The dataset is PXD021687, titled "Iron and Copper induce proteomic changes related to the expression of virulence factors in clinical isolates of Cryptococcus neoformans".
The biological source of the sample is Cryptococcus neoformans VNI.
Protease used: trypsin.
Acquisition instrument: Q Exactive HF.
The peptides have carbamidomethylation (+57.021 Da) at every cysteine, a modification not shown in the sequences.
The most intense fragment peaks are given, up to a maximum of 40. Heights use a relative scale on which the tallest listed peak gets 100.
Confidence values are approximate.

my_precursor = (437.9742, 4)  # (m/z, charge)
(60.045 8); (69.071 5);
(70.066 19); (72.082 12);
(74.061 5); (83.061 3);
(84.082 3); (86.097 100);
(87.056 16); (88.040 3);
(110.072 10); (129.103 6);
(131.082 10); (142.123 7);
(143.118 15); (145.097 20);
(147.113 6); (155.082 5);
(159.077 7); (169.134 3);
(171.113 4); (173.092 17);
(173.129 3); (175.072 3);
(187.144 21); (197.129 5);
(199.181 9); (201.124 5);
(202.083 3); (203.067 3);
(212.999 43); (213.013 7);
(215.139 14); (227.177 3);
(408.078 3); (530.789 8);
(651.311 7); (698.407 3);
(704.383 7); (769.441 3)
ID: ITASDSNPGHAGMLHIK (highly likely)
Modified residues: none | Chemical formula: C74H121N23O24S | Precursor error: +0.1 ppm | Share of listed intensity explained: 69% | Bond coverage: 5 of 16 | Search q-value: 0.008 | Source protein: Flavoprotein (CNAG_01846, J9VXB8) | Neutral mass: 1747.868 Da | Order not shown by the fragments: I1-T2, A3-N7, P8-H10, G12-I16
Labelled peaks:
60.045,Imm-S
70.066,Imm-P
74.061,y1++
84.082,Imm-K-NH3
86.097,Imm-L/I
87.056,Imm-N
88.040,Imm-D
110.072,Imm-H
129.103,y1-H2O+
131.082,int(AS-CO)
145.097,int(TA-CO)
147.113,y1+
155.082,int(PG)
159.077,int(AS)
173.092,int(TA)
175.072,int(SD-CO)
187.144,a2+
197.129,b2-H2O+
202.083,int(SN)
203.067,int(SD)
215.139,b2+
530.789,y10++
698.407,y6+
769.441,y7+